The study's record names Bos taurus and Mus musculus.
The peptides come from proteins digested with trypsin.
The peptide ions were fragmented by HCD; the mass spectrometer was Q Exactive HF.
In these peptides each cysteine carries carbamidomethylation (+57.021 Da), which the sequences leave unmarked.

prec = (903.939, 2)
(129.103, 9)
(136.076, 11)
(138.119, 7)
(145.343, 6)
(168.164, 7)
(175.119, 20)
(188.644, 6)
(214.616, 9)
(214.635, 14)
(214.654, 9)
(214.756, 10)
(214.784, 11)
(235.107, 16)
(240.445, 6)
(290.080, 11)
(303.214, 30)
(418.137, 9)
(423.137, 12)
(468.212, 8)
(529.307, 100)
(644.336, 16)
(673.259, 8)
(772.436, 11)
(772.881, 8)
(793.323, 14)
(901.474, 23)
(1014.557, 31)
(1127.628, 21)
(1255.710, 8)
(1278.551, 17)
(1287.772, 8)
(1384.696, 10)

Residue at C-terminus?
R (arginine).

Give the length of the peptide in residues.
14 amino acid residues.

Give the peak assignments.
175.119 y1, 303.214 y2, 529.307 y4, 644.336 y5, 772.436 y6, 901.474 y7, 1014.557 y8, 1127.628 y9, 1255.710 y10, 772.881 y12++, 423.137 b3, 793.323 b6, 1278.551 b10, 235.107 a2, 290.080 int(CE), 418.137 int(CEQ)

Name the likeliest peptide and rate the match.
- DFCEQLLEKDPEKR, 99%

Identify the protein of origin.
Rhodopsin kinase GRK1 (Grk1, Q9WVL4, Mus musculus), residues 425 to 438.

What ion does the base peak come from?
Ion: y4. m/z: 529.307. Corresponds to the last 4 residues (PEKR), charge 1+.